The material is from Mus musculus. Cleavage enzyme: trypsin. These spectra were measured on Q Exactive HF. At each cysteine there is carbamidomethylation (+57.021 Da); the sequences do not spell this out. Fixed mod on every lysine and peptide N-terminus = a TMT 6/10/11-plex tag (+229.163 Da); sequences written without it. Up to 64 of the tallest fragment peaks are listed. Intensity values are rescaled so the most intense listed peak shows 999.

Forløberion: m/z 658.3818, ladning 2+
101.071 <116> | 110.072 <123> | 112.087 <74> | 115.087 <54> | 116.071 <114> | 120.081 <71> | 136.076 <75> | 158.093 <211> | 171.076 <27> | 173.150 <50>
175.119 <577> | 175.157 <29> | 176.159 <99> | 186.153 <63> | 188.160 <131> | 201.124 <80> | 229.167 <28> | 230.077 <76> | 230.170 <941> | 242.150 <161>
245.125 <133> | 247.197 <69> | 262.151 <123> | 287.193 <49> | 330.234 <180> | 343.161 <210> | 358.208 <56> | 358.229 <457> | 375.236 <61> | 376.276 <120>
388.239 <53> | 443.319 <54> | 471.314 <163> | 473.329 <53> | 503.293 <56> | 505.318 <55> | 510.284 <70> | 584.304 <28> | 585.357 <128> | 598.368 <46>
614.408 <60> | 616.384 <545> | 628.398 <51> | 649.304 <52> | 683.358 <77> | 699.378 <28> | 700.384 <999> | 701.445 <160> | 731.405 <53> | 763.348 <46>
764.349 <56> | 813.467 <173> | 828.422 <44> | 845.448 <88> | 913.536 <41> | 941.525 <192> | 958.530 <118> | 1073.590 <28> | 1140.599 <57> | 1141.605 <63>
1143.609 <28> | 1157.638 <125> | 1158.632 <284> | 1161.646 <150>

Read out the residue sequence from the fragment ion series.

Precursor at m/z 658.3818 and 2+, hence neutral mass 1314.749 Da.

The y series is read from the C-terminus and starts from water plus a proton (19.018):
y1 175.119: +156.101 = R
y2 262.151: +87.032 = S
y3 375.236: +113.085 = L/I
y4 503.293: +128.057 = Q
y5 616.384: +113.091 = L/I
y6 731.405: +115.021 = D
y7 845.448: +114.043 = N
y8 958.530: +113.082 = L/I
Going from the last y ion to the whole peptide (MH+): 357.23 = Q with the terminal +229.16

b series from the N-terminal end, starting value H+ (1.007):
b1 358.229: +357.222 = Q with the terminal +229.16
b2 471.314: +113.085 = L/I
b3 585.357: +114.043 = N
b4 700.384: +115.027 = D
b5 813.467: +113.083 = L/I
b6 941.525: +128.058 = Q
How far from the last b ion to MH+ minus water? 356.22 = an unassigned stretch

The matching peptide is QINDIQLSR; 1314.746 Da is its calculated mass. These steps cannot tell L from I.

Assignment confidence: 99%
Assigned peaks: imm Q 101.071 | imm R-NH3 112.087 | y1-NH3 158.093 | y1 175.119 | LS internal 201.124 | ND internal 230.077 | whole tag 230.170 | IQ internal 242.150 | y2-NH3 245.125 | y2 262.151 | a1 330.234 | IND internal 343.161 | y3-NH3 358.208 | b1 358.229 | y3 375.236 | a2 443.319 | b2 471.314 | y4 503.293 | b3 585.357 | y5-H2O 598.368 | y5 616.384 | b4-NH3 683.358 | b4 700.384 | y6 731.405 | b5 813.467 | y7-NH3 828.422 | y7 845.448 | a6 913.536 | b6 941.525 | y8 958.530